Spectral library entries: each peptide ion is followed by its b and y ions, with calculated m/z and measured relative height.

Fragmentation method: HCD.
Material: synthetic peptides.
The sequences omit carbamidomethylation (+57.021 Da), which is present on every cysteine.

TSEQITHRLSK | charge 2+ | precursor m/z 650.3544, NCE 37
MZ = 147.1128 i = 135 assignment = y1
MZ = 189.0870 i = 293 assignment = b2
MZ = 234.1448 i = 123 assignment = y2
MZ = 318.1296 i = 126 assignment = b3
MZ = 427.7640 i = 78 assignment = y7++
MZ = 446.1881 i = 220 assignment = b4
MZ = 477.2436 i = 128 assignment = b8++
MZ = 491.7932 i = 105 assignment = y8++
MZ = 503.3300 i = 257 assignment = y4
MZ = 533.7856 i = 51 assignment = b9++
MZ = 556.3146 i = 117 assignment = y9++
MZ = 599.8306 i = 127 assignment = y10++
MZ = 640.3889 i = 381 assignment = y5
MZ = 741.4366 i = 999 assignment = y6
MZ = 854.5207 i = 630 assignment = y7
MZ = 953.4799 i = 119 assignment = b8
MZ = 982.5792 i = 313 assignment = y8
MZ = 1111.6218 i = 127 assignment = y9
MZ = 1198.6538 i = 54 assignment = y10

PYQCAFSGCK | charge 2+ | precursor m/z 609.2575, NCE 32
MZ = 147.1128 i = 796 assignment = y1
MZ = 261.1234 i = 974 assignment = b2
MZ = 364.1649 i = 420 assignment = y3
MZ = 451.1969 i = 566 assignment = y4
MZ = 598.2654 i = 405 assignment = y5
MZ = 669.3025 i = 636 assignment = y6
MZ = 829.3331 i = 742 assignment = y7
MZ = 957.3917 i = 999 assignment = y8
MZ = 1120.4551 i = 740 assignment = y9

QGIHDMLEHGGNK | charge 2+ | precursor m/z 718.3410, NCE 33
MZ = 147.1128 i = 268 assignment = y1
MZ = 186.0873 i = 483 assignment = b2
MZ = 261.1557 i = 236 assignment = y2
MZ = 299.1714 i = 341 assignment = b3
MZ = 318.1772 i = 254 assignment = y3
MZ = 375.1987 i = 999 assignment = y4
MZ = 436.2303 i = 71 assignment = b4
MZ = 512.2576 i = 720 assignment = y5
MZ = 551.2573 i = 239 assignment = b5
MZ = 569.2589 i = 768 assignment = y10++
MZ = 588.2667 i = 53 assignment = b11++
MZ = 625.8010 i = 88 assignment = y11++
MZ = 641.3002 i = 299 assignment = y6
MZ = 645.2882 i = 309 assignment = b12++
MZ = 654.3117 i = 188 assignment = y12++
MZ = 682.2977 i = 95 assignment = b6
MZ = 754.3842 i = 230 assignment = y7
MZ = 885.4247 i = 581 assignment = y8
MZ = 924.4244 i = 88 assignment = b8
MZ = 1000.4517 i = 824 assignment = y9
MZ = 1061.4833 i = 52 assignment = b9
MZ = 1137.5106 i = 546 assignment = y10
MZ = 1250.5946 i = 41 assignment = y11
MZ = 1289.5691 i = 48 assignment = b12

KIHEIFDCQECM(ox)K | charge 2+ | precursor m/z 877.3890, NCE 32
MZ = 147.1128 i = 154 assignment = y1
MZ = 242.1863 i = 101 assignment = b2
MZ = 294.1482 i = 200 assignment = y2
MZ = 379.2452 i = 306 assignment = b3
MZ = 454.1789 i = 323 assignment = y3
MZ = 508.2878 i = 317 assignment = b4
MZ = 583.2214 i = 115 assignment = y4
MZ = 621.3719 i = 391 assignment = b5
MZ = 711.2800 i = 121 assignment = y5
MZ = 730.8185 i = 79 assignment = b11++
MZ = 756.7994 i = 999 assignment = y11++
MZ = 768.4403 i = 115 assignment = b6
MZ = 813.3415 i = 112 assignment = y12++
MZ = 871.3107 i = 262 assignment = y6
MZ = 883.4672 i = 205 assignment = b7
MZ = 986.3376 i = 98 assignment = y7
MZ = 1133.4060 i = 522 assignment = y8
MZ = 1246.4901 i = 333 assignment = y9
MZ = 1300.5990 i = 201 assignment = b10
MZ = 1375.5327 i = 242 assignment = y10

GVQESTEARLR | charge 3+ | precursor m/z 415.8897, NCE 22
MZ = 157.0972 i = 127 assignment = b2
MZ = 175.1190 i = 66 assignment = y1
MZ = 258.1743 i = 43 assignment = y4++
MZ = 285.1557 i = 37 assignment = b3
MZ = 322.6956 i = 26 assignment = y5++
MZ = 373.2194 i = 43 assignment = y6++
MZ = 416.7354 i = 395 assignment = y7++
MZ = 481.2567 i = 355 assignment = y8++
MZ = 536.2751 i = 77 assignment = b10++
MZ = 545.2860 i = 999 assignment = y9++

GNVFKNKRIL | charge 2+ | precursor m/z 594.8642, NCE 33
MZ = 132.1019 i = 416 assignment = y1
MZ = 172.0717 i = 916 assignment = b2
MZ = 271.1401 i = 528 assignment = b3
MZ = 459.7978 i = 639 assignment = y7++
MZ = 472.7749 i = 443 assignment = b8++
MZ = 643.4250 i = 831 assignment = y5
MZ = 771.5200 i = 999 assignment = y6
MZ = 918.5883 i = 966 assignment = y7

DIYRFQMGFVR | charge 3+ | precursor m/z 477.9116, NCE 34
MZ = 175.1190 i = 123 assignment = y1
MZ = 211.1315 i = 2 assignment = y3++
MZ = 229.1183 i = 56 assignment = b2
MZ = 239.6423 i = 1 assignment = y4++
MZ = 274.1874 i = 30 assignment = y2
MZ = 274.6450 i = 4 assignment = b4++
MZ = 305.1625 i = 7 assignment = y5++
MZ = 369.1918 i = 1 assignment = y6++
MZ = 392.1816 i = 3 assignment = b3
MZ = 412.2085 i = 3 assignment = b6++
MZ = 421.2558 i = 26 assignment = y3
MZ = 442.7260 i = 1 assignment = y7++
MZ = 478.2773 i = 212 assignment = y4
MZ = 520.7766 i = 74 assignment = y8++
MZ = 548.2827 i = 17 assignment = b4
MZ = 602.3082 i = 999 assignment = y9++
MZ = 609.3177 i = 91 assignment = y5
MZ = 658.8502 i = 10 assignment = y10++
MZ = 695.3511 i = 10 assignment = b5
MZ = 737.3763 i = 14 assignment = y6
MZ = 823.4097 i = 25 assignment = b6
MZ = 884.4447 i = 31 assignment = y7
MZ = 1011.4717 i = 2 assignment = b8

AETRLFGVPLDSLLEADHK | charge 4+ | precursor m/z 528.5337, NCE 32
MZ = 147.1128 i = 90 assignment = y1
MZ = 201.0870 i = 111 assignment = b2
MZ = 229.6215 i = 21 assignment = b4++
MZ = 235.6215 i = 24 assignment = y4++
MZ = 284.1717 i = 349 assignment = y2
MZ = 356.6848 i = 86 assignment = y6++
MZ = 388.2085 i = 58 assignment = b7++
MZ = 399.1987 i = 101 assignment = y3
MZ = 413.2190 i = 405 assignment = y11+++
MZ = 437.7427 i = 28 assignment = b8++
MZ = 456.7429 i = 50 assignment = y8++
MZ = 458.2358 i = 86 assignment = b4
MZ = 470.2358 i = 240 assignment = y4
MZ = 486.2691 i = 32 assignment = b9++
MZ = 514.2563 i = 84 assignment = y9++
MZ = 570.7984 i = 90 assignment = y10++
MZ = 571.3198 i = 121 assignment = b5
MZ = 599.2784 i = 424 assignment = y5
MZ = 619.3248 i = 920 assignment = y11++
MZ = 712.3624 i = 401 assignment = y6
MZ = 718.3882 i = 67 assignment = b6
MZ = 775.4097 i = 999 assignment = b7
MZ = 825.4465 i = 102 assignment = y7
MZ = 874.4781 i = 454 assignment = b8
MZ = 912.4785 i = 120 assignment = y8
MZ = 914.4780 i = 22 assignment = b17++
MZ = 1027.5055 i = 353 assignment = y9
MZ = 1140.5895 i = 84 assignment = y10
MZ = 1237.6423 i = 29 assignment = y11

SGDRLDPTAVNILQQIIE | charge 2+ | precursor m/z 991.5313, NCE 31
MZ = 148.0604 i = 101 assignment = y1
MZ = 261.1445 i = 282 assignment = y2
MZ = 416.1888 i = 84 assignment = b4
MZ = 457.2223 i = 155 assignment = b9++
MZ = 502.2871 i = 79 assignment = y4
MZ = 506.7565 i = 312 assignment = b10++
MZ = 529.2729 i = 60 assignment = b5
MZ = 563.7780 i = 869 assignment = b11++
MZ = 620.3200 i = 916 assignment = b12++
MZ = 630.3457 i = 51 assignment = y5
MZ = 644.2998 i = 999 assignment = b6
MZ = 676.8621 i = 264 assignment = b13++
MZ = 740.8914 i = 184 assignment = b14++
MZ = 804.9207 i = 545 assignment = b15++
MZ = 842.4003 i = 113 assignment = b8
MZ = 861.4626 i = 254 assignment = b16++
MZ = 913.4374 i = 435 assignment = b9
MZ = 918.0047 i = 36 assignment = b17++
MZ = 1012.5058 i = 595 assignment = b10
MZ = 1126.5487 i = 577 assignment = b11
MZ = 1239.6328 i = 639 assignment = b12
MZ = 1352.7168 i = 624 assignment = b13
MZ = 1453.7897 i = 91 assignment = y13
MZ = 1480.7754 i = 319 assignment = b14
MZ = 1608.8340 i = 103 assignment = b15
MZ = 1721.9181 i = 65 assignment = b16

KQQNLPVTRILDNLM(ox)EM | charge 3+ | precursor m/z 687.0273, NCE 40
MZ = 150.0583 i = 999 assignment = y1
MZ = 257.1608 i = 176 assignment = b2
MZ = 279.1009 i = 82 assignment = y2
MZ = 355.2032 i = 66 assignment = b6++
MZ = 385.2194 i = 112 assignment = b3
MZ = 426.1363 i = 115 assignment = y3
MZ = 455.2613 i = 97 assignment = b8++
MZ = 499.2623 i = 101 assignment = b4
MZ = 533.3118 i = 98 assignment = b9++
MZ = 589.8538 i = 72 assignment = b10++
MZ = 612.3464 i = 300 assignment = b5
MZ = 646.3959 i = 123 assignment = b11++
MZ = 703.9094 i = 469 assignment = b12++
MZ = 760.9308 i = 828 assignment = b13++
MZ = 808.4676 i = 63 assignment = b7
MZ = 817.4728 i = 170 assignment = b14++
MZ = 909.5153 i = 438 assignment = b8

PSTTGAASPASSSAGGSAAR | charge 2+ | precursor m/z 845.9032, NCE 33
MZ = 175.1190 i = 33 assignment = y1
MZ = 185.0921 i = 95 assignment = b2
MZ = 246.1561 i = 13 assignment = y2
MZ = 286.1397 i = 83 assignment = b3
MZ = 317.1932 i = 15 assignment = y3
MZ = 387.1874 i = 58 assignment = b4
MZ = 404.2252 i = 12 assignment = y4
MZ = 444.2089 i = 36 assignment = b5
MZ = 461.2467 i = 22 assignment = y5
MZ = 509.7492 i = 44 assignment = y12++
MZ = 515.2460 i = 97 assignment = b6
MZ = 518.2681 i = 56 assignment = y6
MZ = 553.2653 i = 21 assignment = y13++
MZ = 586.2831 i = 86 assignment = b7
MZ = 589.3052 i = 37 assignment = y7
MZ = 652.8131 i = 4 assignment = y16++
MZ = 673.3151 i = 90 assignment = b8
MZ = 676.3373 i = 56 assignment = y8
MZ = 703.3369 i = 6 assignment = y17++
MZ = 753.8608 i = 7 assignment = y18++
MZ = 763.3693 i = 79 assignment = y9
MZ = 770.3679 i = 9 assignment = b9
MZ = 797.3768 i = 5 assignment = y19++
MZ = 841.4050 i = 11 assignment = b10
MZ = 850.4013 i = 107 assignment = y10
MZ = 921.4385 i = 55 assignment = y11
MZ = 928.4371 i = 4 assignment = b11
MZ = 1018.4912 i = 999 assignment = y12
MZ = 1105.5232 i = 540 assignment = y13
MZ = 1176.5603 i = 353 assignment = y14
MZ = 1247.5974 i = 121 assignment = y15
MZ = 1287.5812 i = 5 assignment = b16
MZ = 1304.6189 i = 220 assignment = y16
MZ = 1405.6666 i = 102 assignment = y17
MZ = 1506.7142 i = 44 assignment = y18
MZ = 1516.6874 i = 6 assignment = b19
MZ = 1593.7463 i = 27 assignment = y19